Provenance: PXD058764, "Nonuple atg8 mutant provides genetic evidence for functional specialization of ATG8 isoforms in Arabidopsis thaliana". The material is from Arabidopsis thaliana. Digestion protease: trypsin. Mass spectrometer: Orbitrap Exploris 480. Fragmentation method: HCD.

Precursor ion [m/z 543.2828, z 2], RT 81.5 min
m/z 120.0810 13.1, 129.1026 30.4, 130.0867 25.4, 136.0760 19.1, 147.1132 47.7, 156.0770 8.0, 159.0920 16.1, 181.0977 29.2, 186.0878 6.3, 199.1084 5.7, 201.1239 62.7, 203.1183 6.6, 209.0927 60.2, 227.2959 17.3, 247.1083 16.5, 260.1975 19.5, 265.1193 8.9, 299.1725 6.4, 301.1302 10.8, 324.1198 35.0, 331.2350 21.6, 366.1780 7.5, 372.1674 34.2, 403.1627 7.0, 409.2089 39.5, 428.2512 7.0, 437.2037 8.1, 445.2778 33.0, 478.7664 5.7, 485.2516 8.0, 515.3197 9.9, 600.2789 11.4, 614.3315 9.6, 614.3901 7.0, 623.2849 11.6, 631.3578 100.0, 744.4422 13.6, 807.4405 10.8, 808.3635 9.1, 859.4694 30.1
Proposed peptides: {"EPDIWNAIK": "99%"}
Modified residues: none
Calculated monoisotopic mass: 1084.5553 Da
Error: -3.9 ppm
Backbone bonds with an ion: 8 of 8
Observed mass: 1084.551 Da
Residues whose order the peaks leave open: none
Labelled peaks: [(631.3578, "y5"), (209.0927, "b2-H2O"), (147.1132, "y1"), (324.1198, "b3-H2O"), (372.1674, "int. WNA"), (445.2778, "y4"), (129.1026, "y1-H2O"), (859.4694, "y7"), (130.0867, "y1-NH3"), (331.2350, "y3"), (260.1975, "y2"), (159.0920, "Imm-W"), (744.4422, "y6"), (623.2849, "b5-H2O"), (301.1302, "int. WN"), (614.3315, "y5-NH3"), (808.3635, "b7-H2O"), (437.2037, "b4-H2O"), (485.2516, "int. IWNA"), (428.2512, "y4-NH3"), (299.1725, "int. NAI"), (186.0878, "int. NA"), (199.1084, "a2"), (478.7664, "y8^2")]